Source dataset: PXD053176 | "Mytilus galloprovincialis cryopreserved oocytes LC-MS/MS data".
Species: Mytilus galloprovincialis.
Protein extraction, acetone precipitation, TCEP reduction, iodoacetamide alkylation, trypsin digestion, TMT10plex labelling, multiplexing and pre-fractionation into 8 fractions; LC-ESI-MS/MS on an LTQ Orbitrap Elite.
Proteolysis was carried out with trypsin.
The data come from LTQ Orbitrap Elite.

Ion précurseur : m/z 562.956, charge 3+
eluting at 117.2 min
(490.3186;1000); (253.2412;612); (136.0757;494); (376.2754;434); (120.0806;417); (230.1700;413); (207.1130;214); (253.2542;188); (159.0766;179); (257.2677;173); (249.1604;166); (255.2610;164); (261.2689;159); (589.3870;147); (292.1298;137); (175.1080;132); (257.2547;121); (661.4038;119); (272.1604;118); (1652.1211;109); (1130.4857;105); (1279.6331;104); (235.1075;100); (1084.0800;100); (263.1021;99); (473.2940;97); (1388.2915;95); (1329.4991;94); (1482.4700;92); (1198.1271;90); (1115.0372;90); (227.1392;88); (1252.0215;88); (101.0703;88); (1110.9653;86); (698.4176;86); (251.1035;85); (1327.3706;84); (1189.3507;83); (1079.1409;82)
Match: SALYQSFDDAVNK(tmt) (fairly confident, 85%)
Mods: a TMT 6/10/11-plex tag on K13 | Elemental formula: C72[13C]4H116N17[15N]O25 | Calculated monoisotopic mass: 1685.8464 Da | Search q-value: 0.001 | From protein: Dolichyl-diphosphooligosaccharide--protein glycosyltransferase subunit 1 (MGAL_10B066712, A0A8B6DCU4) | Measured neutral mass: 1685.846 Da | Order taken from the database: S1-A2, Y4-A10
Annotation: {"101.0703": "immonium Q", "120.0806": "immonium F", "136.0757": "immonium Y", "159.0766": "b2", "230.1700": "cleaved tag", "272.1604": "b3", "376.2754": "y1", "473.2940": "y2-NH3", "490.3186": "y2", "589.3870": "y3"}